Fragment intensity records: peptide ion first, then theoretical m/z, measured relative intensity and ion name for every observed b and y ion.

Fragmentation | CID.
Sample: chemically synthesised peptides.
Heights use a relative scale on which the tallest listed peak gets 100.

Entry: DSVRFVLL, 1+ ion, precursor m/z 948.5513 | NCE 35
458.236 6 b(4)
605.304 3 b(5)
647.424 2 y(5)
704.373 8 b(6)
746.492 3 y(6)
817.457 16 b(7)
833.524 100 y(7)

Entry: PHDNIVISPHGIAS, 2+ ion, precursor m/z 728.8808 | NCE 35
235.119 9 b(2)
290.171 2 y(3)
347.193 2 y(4)
350.146 4 b(3)
391.214 2 y(8)^2
395.216 2 b(7)^2
438.732 2 b(8)^2
440.748 3 y(9)^2
464.189 6 b(4)
484.251 16 y(5)
487.259 2 b(9)^2
554.311 2 y(11)^2
555.788 9 b(10)^2
577.273 24 b(5)
581.304 30 y(6)
584.299 30 b(11)^2
611.825 4 y(12)^2
640.841 45 b(12)^2
668.336 55 y(7)
676.341 100 b(6)
680.354 11 y(13)^2
781.420 17 y(8)
789.425 56 b(7)
876.457 18 b(8)
880.489 28 y(9)
973.510 1 b(9)
993.573 4 y(10)
1107.616 8 y(11)
1110.569 6 b(10)
1222.643 16 y(12)

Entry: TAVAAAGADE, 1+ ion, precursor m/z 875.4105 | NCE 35
263.087 2 y(2)
391.146 2 y(4)
414.235 11 b(5)
462.183 31 y(5)
485.272 31 b(6)
533.220 33 y(6)
542.293 23 b(7)
604.257 32 y(7)
613.330 84 b(8)
703.326 17 y(8)
728.357 100 b(9)
774.363 2 y(9)

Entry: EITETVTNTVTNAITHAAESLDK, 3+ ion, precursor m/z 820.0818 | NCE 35
462.256 2 y(4)
574.272 1 b(5)
578.304 2 y(11)^2
635.325 2 y(12)^2
673.340 2 b(6)
685.849 5 y(13)^2
733.373 17 y(7)
735.383 4 y(14)^2
774.388 1 b(7)
785.907 10 y(15)^2
842.929 20 y(16)^2
893.453 100 y(17)^2
934.473 3 b(18)^2
942.987 43 y(18)^2
971.479 2 y(9)
993.511 63 y(19)^2
1058.032 20 y(20)^2
1108.556 57 y(21)^2

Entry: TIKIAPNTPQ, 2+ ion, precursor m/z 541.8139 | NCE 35
215.139 5 b(2)
244.129 34 y(2)
312.708 8 b(6)^2
343.234 7 b(3)
345.177 6 y(3)
369.729 1 b(7)^2
420.253 3 b(8)^2
434.748 1 y(8)^2
456.318 20 b(4)
459.220 5 y(4)
468.779 14 b(9)^2
491.290 5 y(9)^2
527.355 98 b(5)
556.273 100 y(5)
624.408 3 b(6)
627.310 17 y(6)
738.451 9 b(7)
740.394 22 y(7)
839.499 44 b(8)
868.489 24 y(8)
936.551 12 b(9)

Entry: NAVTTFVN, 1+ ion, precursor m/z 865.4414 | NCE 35
285.156 3 b(3)
379.198 3 y(3)
386.203 2 b(4)
480.245 13 y(4)
487.251 6 b(5)
581.293 32 y(5)
634.320 48 b(6)
680.361 14 y(6)
733.388 100 b(7)
751.398 2 y(7)

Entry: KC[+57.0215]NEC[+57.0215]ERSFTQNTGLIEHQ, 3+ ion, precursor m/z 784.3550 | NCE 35
266.613 2 b(4)^2
284.135 11 y(2)
289.133 2 b(2)
413.178 8 y(3)
456.233 1 y(8)^2
489.200 1 b(7)^2
526.262 7 y(4)
532.218 3 b(4)
606.250 5 b(9)^2
639.346 5 y(5)
644.320 1 y(11)^2
656.774 7 b(10)^2
687.836 4 y(12)^2
692.249 3 b(5)
696.367 14 y(6)
720.803 19 b(11)^2
765.887 36 y(13)^2
777.825 3 b(12)^2
797.415 6 y(7)
821.292 5 b(6)
828.349 9 b(13)^2
830.408 3 y(14)^2
856.859 12 b(14)^2
910.423 14 y(15)^2
911.458 11 y(8)
913.401 29 b(15)^2
969.943 40 b(16)^2
974.945 5 y(16)^2
977.393 3 b(7)
1031.966 34 y(17)^2
1034.465 100 b(17)^2
1039.517 12 y(9)
1102.994 80 b(18)^2
1111.981 97 y(18)^2
1140.564 4 y(10)
1287.633 2 y(11)
1312.541 1 b(10)
1440.599 1 b(11)

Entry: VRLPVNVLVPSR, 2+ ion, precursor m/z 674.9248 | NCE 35
256.177 23 b(2)
262.151 2 y(2)
335.716 4 y(6)^2
340.216 2 b(6)^2
359.204 36 y(3)
369.261 10 b(3)
389.750 8 b(7)^2
392.737 1 y(7)^2
442.272 1 y(8)^2
446.292 3 b(8)^2
458.272 15 y(4)
490.798 5 y(9)^2
495.827 1 b(9)^2
544.353 2 b(10)^2
547.340 7 y(10)^2
565.382 4 b(5)
571.356 24 y(5)
587.869 1 b(11)^2
625.391 9 y(11)^2
670.425 5 y(6)
679.425 6 b(6)
778.493 16 b(7)
784.468 26 y(7)
883.536 7 y(8)
891.577 26 b(8)
980.589 100 y(9)
990.646 89 b(9)
1087.699 1 b(10)
1093.673 69 y(10)
1174.731 20 b(11)